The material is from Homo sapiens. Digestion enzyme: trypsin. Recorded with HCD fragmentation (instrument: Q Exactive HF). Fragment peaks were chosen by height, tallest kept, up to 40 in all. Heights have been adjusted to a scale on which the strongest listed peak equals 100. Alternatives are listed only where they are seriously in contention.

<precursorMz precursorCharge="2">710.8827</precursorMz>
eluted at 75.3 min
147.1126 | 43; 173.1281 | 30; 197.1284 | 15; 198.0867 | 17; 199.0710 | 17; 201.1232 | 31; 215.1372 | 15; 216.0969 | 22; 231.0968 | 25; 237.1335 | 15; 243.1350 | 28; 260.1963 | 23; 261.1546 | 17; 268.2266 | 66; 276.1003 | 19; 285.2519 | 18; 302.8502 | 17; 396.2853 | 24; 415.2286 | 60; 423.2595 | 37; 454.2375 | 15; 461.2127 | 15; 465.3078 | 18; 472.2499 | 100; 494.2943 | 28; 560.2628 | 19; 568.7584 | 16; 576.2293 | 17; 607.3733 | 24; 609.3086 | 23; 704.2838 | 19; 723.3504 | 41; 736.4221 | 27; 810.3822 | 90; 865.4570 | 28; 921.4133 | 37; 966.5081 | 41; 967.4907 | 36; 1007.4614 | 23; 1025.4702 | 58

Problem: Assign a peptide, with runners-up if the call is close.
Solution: [+210.1984]-GQSQSGGHGPGGGK (fairly confident, 85%) or something else (doubtful, 15%)

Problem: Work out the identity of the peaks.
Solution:
m/z 472.25: y6
m/z 810.38: y10
m/z 268.23: b1
m/z 415.23: y5
m/z 1025.47: y12
m/z 147.11: y1
m/z 723.35: y9
m/z 921.41: y11-NH3
m/z 396.29: b2
m/z 1007.46: y12-H2O
m/z 609.31: y7
m/z 216.10: internal QS
m/z 465.31: b3-H2O
m/z 198.09: internal QS-H2O
m/z 261.15: y3
m/z 568.76: y13-NH3²⁺
m/z 461.21: y11-NH3²⁺

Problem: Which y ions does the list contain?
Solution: y1, y3, y5, y6, y7, y9, y10 and y12.